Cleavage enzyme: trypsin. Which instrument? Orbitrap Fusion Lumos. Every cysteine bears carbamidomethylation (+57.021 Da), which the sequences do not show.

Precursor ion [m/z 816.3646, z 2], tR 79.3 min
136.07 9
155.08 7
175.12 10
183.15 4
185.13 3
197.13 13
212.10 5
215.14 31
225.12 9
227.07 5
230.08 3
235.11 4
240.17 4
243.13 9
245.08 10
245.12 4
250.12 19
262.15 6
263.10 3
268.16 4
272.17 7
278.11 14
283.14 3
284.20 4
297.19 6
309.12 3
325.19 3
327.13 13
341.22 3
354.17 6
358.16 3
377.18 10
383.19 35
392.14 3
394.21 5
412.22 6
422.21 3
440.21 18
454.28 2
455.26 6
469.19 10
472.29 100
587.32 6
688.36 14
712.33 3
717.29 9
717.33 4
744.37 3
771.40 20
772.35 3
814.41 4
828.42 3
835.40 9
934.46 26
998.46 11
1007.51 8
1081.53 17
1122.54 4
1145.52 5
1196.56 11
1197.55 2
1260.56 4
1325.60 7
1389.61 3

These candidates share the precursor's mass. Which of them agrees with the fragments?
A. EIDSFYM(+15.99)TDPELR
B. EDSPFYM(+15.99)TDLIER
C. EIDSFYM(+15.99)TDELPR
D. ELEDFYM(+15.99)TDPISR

Option D, ELEDFYM(+15.99)TDPISR.

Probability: 99%
Matched peaks:
y1: 175.12
y2: 262.15
y4: 472.29
y5: 587.32
y6: 688.36
y7: 835.40
y8: 998.46
y9: 1145.52
y10: 1260.56
y11: 1389.61
b2: 243.13
y2-NH3: 245.12
y4-H2O: 454.28
y4-NH3: 455.26
y7-CH4SO: 771.40
y8-CH4SO: 934.46
y9-CH4SO: 1081.53
y10-CH4SO: 1196.56
y11-CH4SO: 1325.60
b2-H2O: 225.12
b3-H2O: 354.17
b4-H2O: 469.19
a2: 215.14
int. ED-H2O: 227.07
int. DF-CO: 235.11
int. ED: 245.08
int. DF: 263.10
int. LED: 358.16
int. EDF: 392.14
imm. Y: 136.07